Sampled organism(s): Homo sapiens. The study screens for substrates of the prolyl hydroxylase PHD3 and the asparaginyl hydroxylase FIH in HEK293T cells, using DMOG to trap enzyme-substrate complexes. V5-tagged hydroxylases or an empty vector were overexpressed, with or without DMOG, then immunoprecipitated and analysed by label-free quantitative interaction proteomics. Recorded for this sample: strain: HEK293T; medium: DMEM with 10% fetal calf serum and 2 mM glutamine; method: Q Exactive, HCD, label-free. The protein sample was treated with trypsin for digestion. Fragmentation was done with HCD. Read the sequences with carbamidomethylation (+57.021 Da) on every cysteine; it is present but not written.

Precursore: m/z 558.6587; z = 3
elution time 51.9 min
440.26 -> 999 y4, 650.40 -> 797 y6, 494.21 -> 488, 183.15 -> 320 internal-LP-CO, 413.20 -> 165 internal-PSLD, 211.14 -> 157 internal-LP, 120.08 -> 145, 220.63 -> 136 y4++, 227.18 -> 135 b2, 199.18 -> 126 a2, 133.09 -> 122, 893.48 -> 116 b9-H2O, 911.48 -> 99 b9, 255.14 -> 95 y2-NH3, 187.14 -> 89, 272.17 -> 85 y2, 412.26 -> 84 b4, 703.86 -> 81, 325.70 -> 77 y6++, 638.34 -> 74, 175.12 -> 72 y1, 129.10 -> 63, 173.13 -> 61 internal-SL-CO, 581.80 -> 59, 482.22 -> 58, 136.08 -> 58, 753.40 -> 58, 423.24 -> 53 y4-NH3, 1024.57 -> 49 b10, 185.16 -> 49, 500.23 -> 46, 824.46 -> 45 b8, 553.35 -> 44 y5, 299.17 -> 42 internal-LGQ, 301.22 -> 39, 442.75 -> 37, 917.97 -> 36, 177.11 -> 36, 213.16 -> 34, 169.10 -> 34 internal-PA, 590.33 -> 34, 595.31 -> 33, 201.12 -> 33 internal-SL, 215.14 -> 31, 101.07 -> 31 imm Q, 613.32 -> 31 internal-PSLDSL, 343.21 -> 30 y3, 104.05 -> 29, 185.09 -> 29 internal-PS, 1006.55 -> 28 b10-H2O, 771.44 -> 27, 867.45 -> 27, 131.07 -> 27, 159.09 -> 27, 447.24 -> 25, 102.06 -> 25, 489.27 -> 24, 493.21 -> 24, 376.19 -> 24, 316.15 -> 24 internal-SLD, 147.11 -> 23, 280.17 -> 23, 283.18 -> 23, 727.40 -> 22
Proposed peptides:
#1 LLGQPSLDSLPIPAPR (confident, 99%)
Mods: none
Formula: C76H128N20O22
Calculated mass: 1672.9512 Da
Error: +1.8 ppm
Intensity explained: 66%
Cleavages seen: 10 of 15
Protein: Probable ATP-dependent RNA helicase DDX28 (DDX28, Q9NUL7)
Organism: Homo sapiens